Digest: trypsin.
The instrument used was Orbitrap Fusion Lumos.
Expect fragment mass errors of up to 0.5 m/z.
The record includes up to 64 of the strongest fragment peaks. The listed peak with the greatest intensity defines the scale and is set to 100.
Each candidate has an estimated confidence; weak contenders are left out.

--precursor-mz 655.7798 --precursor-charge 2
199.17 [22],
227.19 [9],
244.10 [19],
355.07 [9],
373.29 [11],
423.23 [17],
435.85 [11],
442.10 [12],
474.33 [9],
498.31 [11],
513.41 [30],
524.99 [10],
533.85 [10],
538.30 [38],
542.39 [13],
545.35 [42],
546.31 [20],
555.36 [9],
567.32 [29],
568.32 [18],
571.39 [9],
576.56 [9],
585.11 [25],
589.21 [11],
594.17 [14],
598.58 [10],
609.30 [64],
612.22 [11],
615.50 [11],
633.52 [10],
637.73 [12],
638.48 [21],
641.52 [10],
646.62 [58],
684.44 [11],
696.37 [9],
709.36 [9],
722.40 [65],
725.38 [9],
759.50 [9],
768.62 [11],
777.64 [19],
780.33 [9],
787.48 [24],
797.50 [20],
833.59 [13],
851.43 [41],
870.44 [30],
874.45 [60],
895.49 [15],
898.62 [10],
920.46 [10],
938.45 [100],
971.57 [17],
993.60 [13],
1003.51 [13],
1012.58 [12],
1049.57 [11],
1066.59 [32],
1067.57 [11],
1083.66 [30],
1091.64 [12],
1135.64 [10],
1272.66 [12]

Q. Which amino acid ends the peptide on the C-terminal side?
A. The residue is arginine (R).

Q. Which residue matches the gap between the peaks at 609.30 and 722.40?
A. The observed gap, 113.10, agrees with the residue mass of leucine or isoleucine (L/I), 113.08.

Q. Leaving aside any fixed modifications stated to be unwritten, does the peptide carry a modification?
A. Yes, specifically oxidation on M11.

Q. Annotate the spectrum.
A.
y(3) +TM[+15.9949]R	423.23
y(4) +D	538.30
y(5) +A	609.30
y(6) +L	722.40
y(7) +E	851.43
y(8) +S	938.45
b(3) +GDA	244.10
b(4) +E	373.29
b(6) +SE	589.21
y(8)-18	920.46
b(4)-18	355.07
b(5)-18	442.10
b(9)-18	870.44
p-18^2	646.62

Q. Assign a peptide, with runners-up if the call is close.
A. GDAESELADTM[+15.9949]R
Est. probability: 99%
Alternative assignments: none close

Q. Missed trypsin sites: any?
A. None.

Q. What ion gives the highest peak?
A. m/z 938.45 is y(8): the last 8 residues (SELADTMR), charge 1+.

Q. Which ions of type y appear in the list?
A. y3, y4, y5, y6, y7 and y8.

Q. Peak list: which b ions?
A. b3, b4 and b6.